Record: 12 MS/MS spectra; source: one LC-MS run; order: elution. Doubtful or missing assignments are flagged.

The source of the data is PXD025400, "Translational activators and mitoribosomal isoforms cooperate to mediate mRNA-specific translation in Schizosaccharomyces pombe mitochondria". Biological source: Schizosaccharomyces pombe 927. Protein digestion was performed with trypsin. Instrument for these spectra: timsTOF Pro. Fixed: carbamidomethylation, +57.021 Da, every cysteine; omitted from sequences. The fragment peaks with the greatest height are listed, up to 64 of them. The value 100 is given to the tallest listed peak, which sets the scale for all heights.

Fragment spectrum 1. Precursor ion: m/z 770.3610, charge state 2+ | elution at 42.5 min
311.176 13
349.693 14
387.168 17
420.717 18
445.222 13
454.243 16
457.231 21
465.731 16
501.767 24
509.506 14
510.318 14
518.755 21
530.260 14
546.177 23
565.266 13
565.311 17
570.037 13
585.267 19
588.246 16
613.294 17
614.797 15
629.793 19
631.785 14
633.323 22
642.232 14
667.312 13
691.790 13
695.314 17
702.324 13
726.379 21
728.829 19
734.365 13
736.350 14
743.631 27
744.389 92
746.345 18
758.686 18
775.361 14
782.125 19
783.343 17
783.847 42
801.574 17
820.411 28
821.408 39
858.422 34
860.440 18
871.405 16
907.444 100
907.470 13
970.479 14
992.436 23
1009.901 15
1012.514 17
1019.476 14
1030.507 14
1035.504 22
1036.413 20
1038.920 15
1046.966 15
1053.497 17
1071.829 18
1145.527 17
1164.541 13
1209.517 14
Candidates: no confident match
Observed mass: 1538.707 Da

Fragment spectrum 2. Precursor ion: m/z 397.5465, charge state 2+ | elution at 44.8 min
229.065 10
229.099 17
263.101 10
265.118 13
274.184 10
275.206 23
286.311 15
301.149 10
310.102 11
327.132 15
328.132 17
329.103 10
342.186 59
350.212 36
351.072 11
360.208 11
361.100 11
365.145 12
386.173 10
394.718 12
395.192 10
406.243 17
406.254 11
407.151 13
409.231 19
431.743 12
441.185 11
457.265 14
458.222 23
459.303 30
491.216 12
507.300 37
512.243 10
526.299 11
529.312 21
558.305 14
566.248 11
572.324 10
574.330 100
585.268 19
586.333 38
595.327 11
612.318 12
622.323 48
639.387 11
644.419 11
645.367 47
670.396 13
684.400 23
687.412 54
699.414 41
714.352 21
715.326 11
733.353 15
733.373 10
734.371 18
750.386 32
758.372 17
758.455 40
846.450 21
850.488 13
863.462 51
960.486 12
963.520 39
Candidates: none found
Observed mass: 793.078 Da

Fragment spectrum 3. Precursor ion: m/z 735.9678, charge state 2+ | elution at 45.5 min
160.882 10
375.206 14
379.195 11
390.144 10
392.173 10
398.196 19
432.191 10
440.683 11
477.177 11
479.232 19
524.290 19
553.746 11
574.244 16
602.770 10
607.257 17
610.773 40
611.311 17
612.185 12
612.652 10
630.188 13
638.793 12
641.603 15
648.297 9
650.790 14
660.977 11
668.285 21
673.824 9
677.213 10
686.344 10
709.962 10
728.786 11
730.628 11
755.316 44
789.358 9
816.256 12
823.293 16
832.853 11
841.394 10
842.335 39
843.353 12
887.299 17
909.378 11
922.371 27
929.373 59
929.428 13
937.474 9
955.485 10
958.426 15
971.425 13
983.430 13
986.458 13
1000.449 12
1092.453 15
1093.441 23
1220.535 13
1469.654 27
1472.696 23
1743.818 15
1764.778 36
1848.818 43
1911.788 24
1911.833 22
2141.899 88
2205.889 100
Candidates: {"TAAFIIPLIIAISK": "low"}
Observed mass: 1469.921 Da
Marked peaks: none

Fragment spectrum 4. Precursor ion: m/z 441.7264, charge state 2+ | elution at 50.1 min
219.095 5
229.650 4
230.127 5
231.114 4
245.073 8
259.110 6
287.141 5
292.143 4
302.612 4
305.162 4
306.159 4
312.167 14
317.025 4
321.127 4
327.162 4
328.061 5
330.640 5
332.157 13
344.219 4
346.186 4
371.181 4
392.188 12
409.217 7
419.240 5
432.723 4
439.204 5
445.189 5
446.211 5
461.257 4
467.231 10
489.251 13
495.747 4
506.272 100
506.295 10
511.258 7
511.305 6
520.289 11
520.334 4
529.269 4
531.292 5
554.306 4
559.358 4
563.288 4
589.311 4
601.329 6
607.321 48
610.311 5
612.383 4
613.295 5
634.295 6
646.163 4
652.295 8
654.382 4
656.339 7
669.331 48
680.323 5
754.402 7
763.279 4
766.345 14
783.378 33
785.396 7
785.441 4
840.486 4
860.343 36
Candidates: {"VNYPSFR": "medium"}
Observed mass: 881.438 Da
Marked peaks:
- 305.162: y2-NH3
- 332.157: internal PSF
- 392.188: y6 2+
- 409.217: y3
- 432.723: precursor-H2O 2+
- 489.251: y4-NH3
- 506.272: y4
- 652.295: y5-NH3
- 669.331: y5
- 766.345: y6-NH3
- 783.378: y6

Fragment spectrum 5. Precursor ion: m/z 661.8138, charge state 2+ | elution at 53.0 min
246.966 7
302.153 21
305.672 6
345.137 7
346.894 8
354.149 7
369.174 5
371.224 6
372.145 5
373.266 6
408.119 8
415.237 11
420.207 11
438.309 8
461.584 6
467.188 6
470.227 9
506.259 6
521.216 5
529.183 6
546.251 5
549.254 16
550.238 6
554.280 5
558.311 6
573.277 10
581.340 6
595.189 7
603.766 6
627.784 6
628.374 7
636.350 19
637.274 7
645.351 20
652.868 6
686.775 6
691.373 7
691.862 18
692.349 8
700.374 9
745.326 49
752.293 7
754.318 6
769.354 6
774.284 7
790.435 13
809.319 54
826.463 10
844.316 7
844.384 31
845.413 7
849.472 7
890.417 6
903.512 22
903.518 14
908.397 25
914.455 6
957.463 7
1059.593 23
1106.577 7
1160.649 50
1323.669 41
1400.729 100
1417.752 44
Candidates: {"GMILVGDSNNM(ox)R": "fairly high"}
Observed mass: 1321.613 Da; Order not shown by the fragments: G1-I3, N9-R12
Marked peaks:
- 302.153: b3
- 415.237: b4
- 550.238: y4
- 573.277: y5-CH4SO
- 637.274: y5
- 745.326: y7-CH4SO
- 752.293: y6
- 809.319: y7
- 844.384: y8-CH4SO
- 908.397: y8

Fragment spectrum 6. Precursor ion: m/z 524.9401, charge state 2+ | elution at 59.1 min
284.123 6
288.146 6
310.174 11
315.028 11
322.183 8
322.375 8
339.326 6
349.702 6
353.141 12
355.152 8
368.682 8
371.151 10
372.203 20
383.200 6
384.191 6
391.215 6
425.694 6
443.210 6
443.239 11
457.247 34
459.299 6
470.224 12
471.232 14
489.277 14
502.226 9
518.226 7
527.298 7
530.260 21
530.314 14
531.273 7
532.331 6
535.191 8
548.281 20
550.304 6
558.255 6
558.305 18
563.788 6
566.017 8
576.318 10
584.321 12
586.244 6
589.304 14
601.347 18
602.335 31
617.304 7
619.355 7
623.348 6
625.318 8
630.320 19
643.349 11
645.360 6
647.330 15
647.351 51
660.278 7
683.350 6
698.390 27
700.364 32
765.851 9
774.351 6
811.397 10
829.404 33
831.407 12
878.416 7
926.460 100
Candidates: unknown
Observed mass: 1047.866 Da

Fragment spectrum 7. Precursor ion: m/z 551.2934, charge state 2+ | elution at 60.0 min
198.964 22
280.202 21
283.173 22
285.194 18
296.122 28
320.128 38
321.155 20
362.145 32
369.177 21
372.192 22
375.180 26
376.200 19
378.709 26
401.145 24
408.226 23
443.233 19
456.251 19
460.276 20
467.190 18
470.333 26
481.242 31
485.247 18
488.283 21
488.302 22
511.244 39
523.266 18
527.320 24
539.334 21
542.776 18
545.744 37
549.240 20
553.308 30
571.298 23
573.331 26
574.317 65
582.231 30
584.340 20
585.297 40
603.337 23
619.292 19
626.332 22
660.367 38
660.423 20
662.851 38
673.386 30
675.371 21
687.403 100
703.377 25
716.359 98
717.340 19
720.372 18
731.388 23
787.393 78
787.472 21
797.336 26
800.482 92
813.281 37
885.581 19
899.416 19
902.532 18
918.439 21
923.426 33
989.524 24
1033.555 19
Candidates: {"GDELLNEAIK": "fairly high"}
Observed mass: 1100.572 Da; Order not shown by the fragments: G1-E3, E7-K10
Marked peaks:
- 460.276: y4
- 542.776: precursor-NH3 2+
- 574.317: y5
- 687.403: y6
- 800.482: y7

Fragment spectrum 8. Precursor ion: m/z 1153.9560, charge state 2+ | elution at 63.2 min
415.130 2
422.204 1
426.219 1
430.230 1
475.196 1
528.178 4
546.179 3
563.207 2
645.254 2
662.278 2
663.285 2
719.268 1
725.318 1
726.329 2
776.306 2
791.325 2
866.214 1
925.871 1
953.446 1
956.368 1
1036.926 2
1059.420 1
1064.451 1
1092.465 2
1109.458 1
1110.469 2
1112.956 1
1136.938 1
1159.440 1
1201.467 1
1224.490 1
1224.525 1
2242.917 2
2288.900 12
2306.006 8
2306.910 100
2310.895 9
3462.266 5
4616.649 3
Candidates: {"QM(ox)ASEVEYEDGPDDEGNMFK": "fairly high"}
Observed mass: 2305.897 Da; Order not shown by the fragments: Q1-E5, Y8-E9, G11-D14, E15-K20
Marked peaks:
- 546.179: b5-NH3
- 563.207: b5
- 645.254: b6-NH3
- 662.278: b6
- 725.318: y6
- 791.325: b7
- 1109.458: y10
- 1110.469: y10 isotope
- 1224.490: y11
- 2306.910: precursor

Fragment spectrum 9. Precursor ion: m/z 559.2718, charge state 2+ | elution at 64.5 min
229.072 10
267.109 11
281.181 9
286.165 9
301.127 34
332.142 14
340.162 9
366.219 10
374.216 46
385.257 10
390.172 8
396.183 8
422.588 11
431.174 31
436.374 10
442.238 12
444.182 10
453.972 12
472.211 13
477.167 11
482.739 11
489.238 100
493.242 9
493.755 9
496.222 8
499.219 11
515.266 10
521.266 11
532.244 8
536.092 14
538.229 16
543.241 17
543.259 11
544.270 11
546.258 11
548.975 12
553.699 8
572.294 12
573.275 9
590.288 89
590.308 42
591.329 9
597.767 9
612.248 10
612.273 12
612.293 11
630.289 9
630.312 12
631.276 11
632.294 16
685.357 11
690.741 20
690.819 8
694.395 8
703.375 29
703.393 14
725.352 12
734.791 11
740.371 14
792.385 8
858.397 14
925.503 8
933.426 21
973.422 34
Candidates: unknown
Observed mass: 1116.529 Da

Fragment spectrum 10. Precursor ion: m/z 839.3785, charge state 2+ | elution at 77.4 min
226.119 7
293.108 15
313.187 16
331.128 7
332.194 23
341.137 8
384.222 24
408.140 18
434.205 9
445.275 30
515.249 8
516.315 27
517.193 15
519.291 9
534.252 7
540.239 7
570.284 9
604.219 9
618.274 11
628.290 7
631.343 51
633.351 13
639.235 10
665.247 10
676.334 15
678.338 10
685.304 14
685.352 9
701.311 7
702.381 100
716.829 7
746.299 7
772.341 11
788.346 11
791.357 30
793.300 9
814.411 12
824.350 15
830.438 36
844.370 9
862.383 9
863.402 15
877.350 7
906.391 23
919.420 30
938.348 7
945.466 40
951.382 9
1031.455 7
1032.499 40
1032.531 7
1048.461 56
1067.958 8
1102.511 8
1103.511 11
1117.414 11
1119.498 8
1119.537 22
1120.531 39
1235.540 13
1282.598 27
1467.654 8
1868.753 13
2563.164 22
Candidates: unknown
Observed mass: 1676.742 Da

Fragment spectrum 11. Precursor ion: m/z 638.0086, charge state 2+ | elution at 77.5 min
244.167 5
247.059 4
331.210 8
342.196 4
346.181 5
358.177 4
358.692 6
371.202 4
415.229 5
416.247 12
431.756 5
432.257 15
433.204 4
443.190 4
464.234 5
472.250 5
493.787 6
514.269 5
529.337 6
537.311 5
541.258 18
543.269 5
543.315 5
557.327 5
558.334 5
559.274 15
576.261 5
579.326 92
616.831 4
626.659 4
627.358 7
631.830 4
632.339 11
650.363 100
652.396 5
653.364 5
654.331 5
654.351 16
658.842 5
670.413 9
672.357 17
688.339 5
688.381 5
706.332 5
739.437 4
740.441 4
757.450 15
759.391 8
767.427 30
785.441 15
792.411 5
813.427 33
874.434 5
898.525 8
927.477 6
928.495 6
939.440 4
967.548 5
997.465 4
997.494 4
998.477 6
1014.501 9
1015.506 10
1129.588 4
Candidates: no peptide assigned
Observed mass: 1274.003 Da

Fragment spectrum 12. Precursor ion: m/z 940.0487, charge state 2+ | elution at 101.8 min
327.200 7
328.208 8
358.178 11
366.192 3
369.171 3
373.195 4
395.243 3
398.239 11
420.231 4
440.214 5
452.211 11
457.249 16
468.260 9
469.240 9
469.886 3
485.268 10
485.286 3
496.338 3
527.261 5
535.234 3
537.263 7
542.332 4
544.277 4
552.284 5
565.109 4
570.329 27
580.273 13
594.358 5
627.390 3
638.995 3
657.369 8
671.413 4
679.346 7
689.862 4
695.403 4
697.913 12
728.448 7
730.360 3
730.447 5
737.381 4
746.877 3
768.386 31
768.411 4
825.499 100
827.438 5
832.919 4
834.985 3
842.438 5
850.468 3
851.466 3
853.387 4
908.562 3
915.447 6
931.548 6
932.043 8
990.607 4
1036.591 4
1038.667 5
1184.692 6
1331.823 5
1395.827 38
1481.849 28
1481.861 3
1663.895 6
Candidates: {"VINASPIM(ox)VIPPLVLMR": "fairly high"}
Observed mass: 1878.083 Da; Order not shown by the fragments: V1-N3, P6-I7, V9-I10, P12-R17
Marked peaks:
- 327.200: b3
- 358.178: internal PIM(ox)
- 398.239: b4
- 457.249: internal PIM(ox)V
- 485.268: b5
- 570.329: internal PIM(ox)VI
- 695.403: b7
- 697.913: y12 2+
- 728.448: y6
- 825.499: y7
- 842.438: b8
- 931.548: precursor-NH3 2+
- 932.043: precursor-NH3 2+ isotope
- 1036.591: b10-H2O
- 1184.692: y10
- 1481.861: y13